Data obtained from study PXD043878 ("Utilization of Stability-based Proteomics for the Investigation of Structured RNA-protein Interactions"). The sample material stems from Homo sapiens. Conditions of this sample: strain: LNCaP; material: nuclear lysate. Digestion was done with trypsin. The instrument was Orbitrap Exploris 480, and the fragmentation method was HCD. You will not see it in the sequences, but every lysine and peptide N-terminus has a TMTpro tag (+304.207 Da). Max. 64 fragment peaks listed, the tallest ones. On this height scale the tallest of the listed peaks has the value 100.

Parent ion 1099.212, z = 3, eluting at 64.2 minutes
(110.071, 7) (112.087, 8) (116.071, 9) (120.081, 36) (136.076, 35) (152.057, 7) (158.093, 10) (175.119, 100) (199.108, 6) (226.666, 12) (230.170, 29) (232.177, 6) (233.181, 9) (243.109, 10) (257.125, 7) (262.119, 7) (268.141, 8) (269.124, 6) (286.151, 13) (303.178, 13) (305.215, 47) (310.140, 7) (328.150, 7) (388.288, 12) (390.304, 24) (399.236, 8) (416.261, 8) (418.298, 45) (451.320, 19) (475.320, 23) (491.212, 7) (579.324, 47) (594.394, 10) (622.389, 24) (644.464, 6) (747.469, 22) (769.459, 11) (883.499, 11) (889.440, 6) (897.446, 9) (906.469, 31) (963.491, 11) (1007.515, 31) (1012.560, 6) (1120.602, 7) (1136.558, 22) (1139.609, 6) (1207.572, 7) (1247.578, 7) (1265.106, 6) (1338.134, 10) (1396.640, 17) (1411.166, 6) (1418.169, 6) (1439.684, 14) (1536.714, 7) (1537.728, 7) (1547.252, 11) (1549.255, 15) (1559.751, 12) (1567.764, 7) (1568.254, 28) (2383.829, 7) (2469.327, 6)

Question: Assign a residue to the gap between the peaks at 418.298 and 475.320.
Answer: They sit 57.022 apart, and that matches glycine (G) (residue mass 57.021).

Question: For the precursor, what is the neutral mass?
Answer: From (m/z − 1.00728) × 3 we get 3294.614 Da.

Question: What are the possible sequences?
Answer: {"IGFFNQQYAEQLRMEETPTEYLQR": "99%"}

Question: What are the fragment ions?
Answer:
ion	m/z
y1	175.12
y2	303.18
y3	416.26
y4	579.32
y7	906.47
y8	1007.52
y9	1136.56
y11	1396.64
y14^2	897.45
y22^2	1411.17
y23^2	1439.68
b1	418.30
b2	475.32
b3	622.39
b4	769.46
b5	883.50
b7	1139.61
y1-NH3	158.09
y2-NH3	286.15
y3-NH3	399.24
y7-NH3	889.44
a1	390.30
a3	594.39
TP internal	199.11
NQ internal	243.11
QQ internal	257.13
FN internal	262.12
ETP-H2O internal	310.14
ETP internal	328.15
PTEY internal	491.21
immonium R-NH3	112.09
immonium F	120.08
immonium Y	136.08
tag ion	305.22

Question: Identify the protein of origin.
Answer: ATP-binding cassette sub-family F member 1 (ABCF1, Q8NE71), residues 690 to 713.

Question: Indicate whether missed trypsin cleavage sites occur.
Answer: Yes, 1: after R13.